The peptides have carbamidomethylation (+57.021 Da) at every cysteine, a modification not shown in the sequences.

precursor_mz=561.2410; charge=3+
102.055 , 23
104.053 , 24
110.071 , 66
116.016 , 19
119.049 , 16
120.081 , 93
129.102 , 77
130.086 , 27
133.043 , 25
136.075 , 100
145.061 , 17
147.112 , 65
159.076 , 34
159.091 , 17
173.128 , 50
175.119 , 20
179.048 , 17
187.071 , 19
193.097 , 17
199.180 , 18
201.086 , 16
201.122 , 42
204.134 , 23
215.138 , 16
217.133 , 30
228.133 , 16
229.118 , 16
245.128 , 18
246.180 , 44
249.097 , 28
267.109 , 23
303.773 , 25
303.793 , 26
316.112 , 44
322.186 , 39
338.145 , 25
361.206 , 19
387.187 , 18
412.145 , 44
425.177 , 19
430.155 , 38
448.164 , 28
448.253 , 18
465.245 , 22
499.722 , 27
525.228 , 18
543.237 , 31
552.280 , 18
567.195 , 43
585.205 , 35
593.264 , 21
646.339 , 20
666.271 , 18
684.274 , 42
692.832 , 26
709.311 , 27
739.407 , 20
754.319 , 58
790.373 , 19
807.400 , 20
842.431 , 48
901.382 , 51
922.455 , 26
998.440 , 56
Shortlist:
  EHASCVPFCENFGK (confident)
Modifications: only the fixed ones
Monoisotopic mass: 1680.7025 Da
Explained intensity: 41%
Backbone bonds with an ion: 10 of 13
Matched peaks: a1 at 102.055 | Imm-H at 110.071 | Imm-F at 120.081 | y1-H2O at 129.102 | y1-NH3 at 130.086 | Imm-C(cam) at 133.043 | y1 at 147.112 | y2 at 204.134 | b2-H2O at 249.097 | b2 at 267.109 | b3 at 338.145 | b4 at 425.177 | y4 at 465.245 | y8++ at 499.722 | b5-H2O at 567.195 | b5 at 585.205 | b6 at 684.274 | y6 at 754.319 | y7 at 901.382 | y8 at 998.440

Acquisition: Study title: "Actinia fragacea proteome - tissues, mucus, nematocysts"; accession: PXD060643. Origin (species): Actinia fragacea. Cleavage enzyme: trypsin. Which instrument and fragmentation? Q Exactive HF and HCD.